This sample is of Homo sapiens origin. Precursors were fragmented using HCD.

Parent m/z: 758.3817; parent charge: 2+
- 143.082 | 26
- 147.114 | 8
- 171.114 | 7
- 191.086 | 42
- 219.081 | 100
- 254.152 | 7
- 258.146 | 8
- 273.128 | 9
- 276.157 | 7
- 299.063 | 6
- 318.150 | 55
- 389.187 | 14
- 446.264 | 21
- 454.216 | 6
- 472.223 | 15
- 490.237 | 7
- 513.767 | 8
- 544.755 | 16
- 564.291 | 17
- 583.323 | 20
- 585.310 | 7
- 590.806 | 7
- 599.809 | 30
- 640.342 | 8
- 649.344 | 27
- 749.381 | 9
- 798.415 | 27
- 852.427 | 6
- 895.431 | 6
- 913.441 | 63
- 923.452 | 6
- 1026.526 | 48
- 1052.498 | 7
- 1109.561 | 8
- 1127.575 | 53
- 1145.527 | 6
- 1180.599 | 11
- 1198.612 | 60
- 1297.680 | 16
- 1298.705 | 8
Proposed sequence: SMVATIDSQHGIEK (prob. 99%)
Modifications: none
Calculated mass: 1514.7399 Da
Error: +5.9 ppm
Intensity explained: 87%
Cleavages seen: 10 of 13
Protein: von Willebrand factor A domain-containing protein 5A (VWA5A, O00534)
Precursor neutral mass: 1514.749 Da
Order not fixed by the main ion series: S1-M2, S8-Q9, G11-I12
Fragment matches:
- 143.082 | 26 ?
- 147.114 | 8 y1
- 171.114 | 7 internal VA
- 191.086 | 42 a2
- 219.081 | 100 b2
- 254.152 | 7 ?
- 258.146 | 8 y2-H2O
- 273.128 | 9 ?
- 276.157 | 7 y2
- 299.063 | 6 ?
- 318.150 | 55 b3
- 389.187 | 14 b4
- 446.264 | 21 y4
- 454.216 | 6 ?
- 472.223 | 15 b5-H2O
- 490.237 | 7 b5
- 513.767 | 8 y9^2+
- 544.755 | 16 ?
- 564.291 | 17 y10^2+
- 583.323 | 20 y5
- 585.310 | 7 b6-H2O
- 590.806 | 7 y11-H2O^2+
- 599.809 | 30 y11^2+
- 640.342 | 8 y12-H2O^2+
- 649.344 | 27 y12^2+
- 749.381 | 9 parent-H2O^2+
- 798.415 | 27 y7
- 852.427 | 6 ?
- 895.431 | 6 y8-H2O
- 913.441 | 63 y8
- 923.452 | 6 ?
- 1026.526 | 48 y9
- 1052.498 | 7 ?
- 1109.561 | 8 y10-H2O
- 1127.575 | 53 y10
- 1145.527 | 6 ?
- 1180.599 | 11 y11-H2O
- 1198.612 | 60 y11
- 1297.680 | 16 y12
- 1298.705 | 8 ?